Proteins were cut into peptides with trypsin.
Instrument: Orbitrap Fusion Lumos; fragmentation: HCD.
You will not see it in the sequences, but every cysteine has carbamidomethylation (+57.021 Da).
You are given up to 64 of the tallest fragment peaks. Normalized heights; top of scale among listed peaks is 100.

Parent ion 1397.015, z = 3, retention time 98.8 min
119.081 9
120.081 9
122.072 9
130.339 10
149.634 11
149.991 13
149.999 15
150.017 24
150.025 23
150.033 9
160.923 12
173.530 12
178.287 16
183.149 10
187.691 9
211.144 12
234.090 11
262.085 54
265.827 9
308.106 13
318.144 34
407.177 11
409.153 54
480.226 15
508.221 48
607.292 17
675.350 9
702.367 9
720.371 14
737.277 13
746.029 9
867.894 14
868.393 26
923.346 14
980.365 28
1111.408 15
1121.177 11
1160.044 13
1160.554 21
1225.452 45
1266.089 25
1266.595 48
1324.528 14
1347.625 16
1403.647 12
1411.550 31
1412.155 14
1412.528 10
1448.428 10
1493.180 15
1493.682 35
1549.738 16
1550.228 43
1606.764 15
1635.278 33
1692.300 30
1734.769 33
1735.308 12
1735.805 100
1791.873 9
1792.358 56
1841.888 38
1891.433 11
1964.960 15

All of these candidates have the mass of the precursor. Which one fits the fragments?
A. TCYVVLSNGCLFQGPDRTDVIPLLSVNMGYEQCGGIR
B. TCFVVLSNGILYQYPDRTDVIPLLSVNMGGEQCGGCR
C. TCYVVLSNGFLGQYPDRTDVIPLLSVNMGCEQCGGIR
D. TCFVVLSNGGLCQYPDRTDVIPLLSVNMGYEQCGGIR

Candidate B, TCFVVLSNGILYQYPDRTDVIPLLSVNMGGEQCGGCR. How many b and y ions does each candidate match? 1 for A, 21 for B, 1 for C and 7 for D.

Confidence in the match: 0.90
Ions assigned: y6 at 737.277 | y8 at 923.346 | y9 at 980.365 | y10 at 1111.408 | y11 at 1225.452 | y12 at 1324.528 | y13 at 1411.550 | y16 at 1734.769 | y16^2 at 867.894 | y21^2 at 1160.044 | y23^2 at 1266.089 | y24^2 at 1347.625 | y26^2 at 1493.180 | y27^2 at 1549.738 | y31^2 at 1735.308 | y32^2 at 1791.873 | b2 at 262.085 | b3 at 409.153 | b4 at 508.221 | b5 at 607.292 | b6 at 720.371 | b6-H2O at 702.367 | a2 at 234.090 | a4 at 480.226 | internal-CFV at 407.177 | immonium F at 120.081 | y16^2 M+1 at 868.393 | y21^2 M+1 at 1160.554 | y23^2 M+1 at 1266.595 | y26^2 M+1 at 1493.682 | y27^2 M+1 at 1550.228